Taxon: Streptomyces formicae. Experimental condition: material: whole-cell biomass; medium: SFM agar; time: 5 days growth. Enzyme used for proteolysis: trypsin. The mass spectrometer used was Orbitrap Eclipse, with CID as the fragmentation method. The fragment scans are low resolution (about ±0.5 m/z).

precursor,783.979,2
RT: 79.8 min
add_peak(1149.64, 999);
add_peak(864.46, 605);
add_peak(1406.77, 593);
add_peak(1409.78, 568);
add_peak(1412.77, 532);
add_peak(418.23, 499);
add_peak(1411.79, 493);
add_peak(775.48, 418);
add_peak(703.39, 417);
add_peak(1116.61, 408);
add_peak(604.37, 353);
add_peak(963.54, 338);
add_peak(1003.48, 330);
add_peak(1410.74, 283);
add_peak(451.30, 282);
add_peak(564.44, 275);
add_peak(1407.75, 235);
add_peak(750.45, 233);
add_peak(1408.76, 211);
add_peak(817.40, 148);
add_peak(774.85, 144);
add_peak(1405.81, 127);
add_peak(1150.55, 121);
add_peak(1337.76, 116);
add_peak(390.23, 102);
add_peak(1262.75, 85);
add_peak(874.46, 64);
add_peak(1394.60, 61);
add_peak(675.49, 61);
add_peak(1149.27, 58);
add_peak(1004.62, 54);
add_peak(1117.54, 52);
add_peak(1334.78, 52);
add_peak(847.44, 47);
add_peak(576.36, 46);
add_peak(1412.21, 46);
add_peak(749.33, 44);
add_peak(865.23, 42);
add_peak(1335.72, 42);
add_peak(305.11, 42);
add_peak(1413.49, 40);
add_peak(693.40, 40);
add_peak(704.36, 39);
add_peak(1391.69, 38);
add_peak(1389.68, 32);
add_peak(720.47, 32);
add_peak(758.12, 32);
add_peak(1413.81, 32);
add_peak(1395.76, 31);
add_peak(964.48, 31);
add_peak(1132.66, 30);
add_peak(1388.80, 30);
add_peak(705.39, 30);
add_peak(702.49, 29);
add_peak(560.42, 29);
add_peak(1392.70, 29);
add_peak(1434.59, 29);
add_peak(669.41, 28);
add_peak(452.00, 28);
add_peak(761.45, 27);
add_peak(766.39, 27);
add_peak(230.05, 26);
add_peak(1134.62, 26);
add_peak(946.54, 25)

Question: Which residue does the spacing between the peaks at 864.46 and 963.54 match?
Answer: The interval measures 99.08 and matches valine (V), residue mass 99.07.

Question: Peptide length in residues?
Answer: 8 residues in total.

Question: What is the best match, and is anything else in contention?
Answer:
#1 [+304.2071]-LWVNGELK[+304.2071], probability 0.99

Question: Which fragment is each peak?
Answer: y_1 (451.30); y_2 (564.44); y_3 (693.40); y_4 (750.45); y_5 (864.46); y_6 (963.54); y_7 (1149.64); b_1 (418.23); b_2 (604.37); b_3 (703.39); b_4 (817.40); b_5 (874.46); b_6 (1003.48); b_7 (1116.61); y_5-NH3 (847.44); y_6-NH3 (946.54); y_7-NH3 (1132.66); a_1 (390.23); a_2 (576.36); prec-H2O++ (774.85); b_3 M+1 (704.36); y_6 M+1 (964.48); b_6 M+1 (1004.62); b_7 M+1 (1117.54); y_7 M+1 (1150.55)

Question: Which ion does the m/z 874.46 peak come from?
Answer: The signal at m/z 874.46 is annotated b_5: the first 5 residues (LWVNG), charge 1+.

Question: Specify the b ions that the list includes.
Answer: b1, b2, b3, b4, b5, b6 and b7.

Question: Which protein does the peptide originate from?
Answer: Fumarylacetoacetate hydrolase family protein (J4032_31300, A0ABY3X012), residues 206 to 213; number of other genes with the same peptide: 1.

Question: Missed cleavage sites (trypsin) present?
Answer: No missed sites.